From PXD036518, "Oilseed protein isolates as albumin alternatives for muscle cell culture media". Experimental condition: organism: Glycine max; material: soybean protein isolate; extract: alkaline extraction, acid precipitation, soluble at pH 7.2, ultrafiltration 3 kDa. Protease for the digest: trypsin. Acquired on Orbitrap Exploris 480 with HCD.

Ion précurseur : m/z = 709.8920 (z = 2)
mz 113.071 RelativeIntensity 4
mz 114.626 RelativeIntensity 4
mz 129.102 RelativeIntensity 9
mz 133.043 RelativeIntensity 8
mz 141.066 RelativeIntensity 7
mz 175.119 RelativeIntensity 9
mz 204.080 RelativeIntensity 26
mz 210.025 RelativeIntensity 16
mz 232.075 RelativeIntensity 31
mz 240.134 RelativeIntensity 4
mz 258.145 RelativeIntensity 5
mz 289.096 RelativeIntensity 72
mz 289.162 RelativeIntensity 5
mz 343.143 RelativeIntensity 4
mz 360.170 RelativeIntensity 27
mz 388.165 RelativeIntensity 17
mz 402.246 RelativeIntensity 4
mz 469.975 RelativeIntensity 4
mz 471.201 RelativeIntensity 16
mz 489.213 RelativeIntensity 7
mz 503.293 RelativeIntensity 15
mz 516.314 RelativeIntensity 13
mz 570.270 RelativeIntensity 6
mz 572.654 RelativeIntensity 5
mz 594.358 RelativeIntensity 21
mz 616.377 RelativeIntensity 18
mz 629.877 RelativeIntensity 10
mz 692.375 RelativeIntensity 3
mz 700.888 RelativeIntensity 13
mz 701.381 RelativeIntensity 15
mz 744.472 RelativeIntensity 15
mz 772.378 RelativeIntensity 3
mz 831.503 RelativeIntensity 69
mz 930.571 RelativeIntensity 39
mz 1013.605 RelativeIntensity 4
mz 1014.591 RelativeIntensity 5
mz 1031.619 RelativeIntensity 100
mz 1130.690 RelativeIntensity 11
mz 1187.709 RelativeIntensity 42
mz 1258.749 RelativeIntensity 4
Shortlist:
* C(cam)AGVTVSKLTLNR (confidence 0.99)
PTMs: carbamidomethylation on C1
Theoretical neutral mass: 1417.7711 Da
Mass error: -1.2 ppm
Intensity explained: 91%
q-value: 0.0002
Protein: Glycinin G4 (GY4, P02858)
Residues the ladder does not order: none
Marked peaks: a1 at 133.043, y1 at 175.119, a2 at 204.080, b2 at 232.075, internal GVT-H2O at 240.134, internal GVT at 258.145, b3 at 289.096, y2 at 289.162, a4 at 360.170, b4 at 388.165, y3 at 402.246, b5-H2O at 471.201, b5 at 489.213, y4 at 503.293, y9++ at 516.314, b6-H2O at 570.270, y11++ at 594.358, y5 at 616.377, y12++ at 629.877, parent-H2O++ at 700.888, parent-NH3++ at 701.381, y6 at 744.472, y7 at 831.503, y8 at 930.571, y9-H2O at 1013.605, y9-NH3 at 1014.591, y9 at 1031.619, y10 at 1130.690, y11 at 1187.709, y12 at 1258.749